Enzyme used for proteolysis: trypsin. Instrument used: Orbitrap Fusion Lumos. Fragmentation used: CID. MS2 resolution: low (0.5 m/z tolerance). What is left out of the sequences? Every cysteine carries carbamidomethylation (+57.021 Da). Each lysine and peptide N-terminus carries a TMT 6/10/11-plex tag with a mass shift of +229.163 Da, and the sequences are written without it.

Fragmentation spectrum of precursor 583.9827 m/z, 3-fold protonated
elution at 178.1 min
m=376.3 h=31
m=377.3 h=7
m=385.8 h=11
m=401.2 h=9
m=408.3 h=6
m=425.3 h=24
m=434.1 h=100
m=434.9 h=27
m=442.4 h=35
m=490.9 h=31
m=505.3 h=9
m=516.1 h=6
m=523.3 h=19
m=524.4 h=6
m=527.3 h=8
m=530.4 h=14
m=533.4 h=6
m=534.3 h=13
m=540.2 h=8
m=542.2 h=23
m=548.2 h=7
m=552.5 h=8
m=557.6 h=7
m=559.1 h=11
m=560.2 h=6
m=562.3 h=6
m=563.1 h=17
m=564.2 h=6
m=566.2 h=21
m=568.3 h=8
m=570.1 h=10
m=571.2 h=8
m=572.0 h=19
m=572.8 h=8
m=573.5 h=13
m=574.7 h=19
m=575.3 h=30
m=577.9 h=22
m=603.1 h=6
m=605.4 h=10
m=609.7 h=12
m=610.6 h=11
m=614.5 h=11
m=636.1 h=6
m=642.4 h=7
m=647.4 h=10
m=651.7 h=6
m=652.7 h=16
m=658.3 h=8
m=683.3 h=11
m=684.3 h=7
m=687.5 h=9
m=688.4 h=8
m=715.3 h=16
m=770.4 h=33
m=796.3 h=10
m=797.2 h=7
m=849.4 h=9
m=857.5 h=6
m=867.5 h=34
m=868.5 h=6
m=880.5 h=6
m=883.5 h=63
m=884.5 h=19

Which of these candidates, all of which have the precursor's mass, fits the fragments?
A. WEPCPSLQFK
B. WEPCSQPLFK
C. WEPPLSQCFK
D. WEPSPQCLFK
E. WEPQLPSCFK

Choice E, WEPQLPSCFK. Looking at matched b and y ions, we get 5 for A, 5 for B, 5 for C, 6 for D and 11 for E.

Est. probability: 0.99
Fragment matches:
434.1 y5^2
883.5 b5
442.4 b5^2
867.5 y5
770.4 y4 or b4
490.9 y6^2 or b6^2
376.3 y1
523.3 y2
884.5 b5+i
534.3 b7^2
683.3 y3
614.5 b8^2
385.8 y4^2 or b4^2
605.4 b8-H2O^2
505.3 y2-H2O
527.3 b2-H2O
377.3 y1+i
642.4 b3
868.5 y5+i
524.4 y2+i